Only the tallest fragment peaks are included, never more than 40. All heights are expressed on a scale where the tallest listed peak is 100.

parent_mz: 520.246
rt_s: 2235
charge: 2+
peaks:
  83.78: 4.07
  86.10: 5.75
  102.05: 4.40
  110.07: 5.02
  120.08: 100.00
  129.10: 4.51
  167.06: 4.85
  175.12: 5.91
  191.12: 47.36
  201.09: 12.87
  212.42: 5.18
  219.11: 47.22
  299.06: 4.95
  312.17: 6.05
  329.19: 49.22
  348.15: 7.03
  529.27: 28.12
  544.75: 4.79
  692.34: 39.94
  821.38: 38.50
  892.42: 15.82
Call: FAEYAEPGR
Reliability: 99%
Modified residues: none; Chemical formula: C47H66N12O15; Matched intensity: 91%; Observed mass: 1038.477 Da
Marked peaks: 102.05 is Imm-E | 120.08 is Imm-F | 175.12 is y1 | 191.12 is a2 | 201.09 is int AE | 219.11 is b2 | 312.17 is y3-NH3 | 329.19 is y3 | 348.15 is b3 | 529.27 is y5 | 692.34 is y6 | 821.38 is y7 | 892.42 is y8

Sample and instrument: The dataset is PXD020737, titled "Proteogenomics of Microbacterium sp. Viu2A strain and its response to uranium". The biological source of the sample is Microbacterium sp. Sample details: strain: Viu2A. Protein cleavage by trypsin. Spectrometer: Q Exactive HF.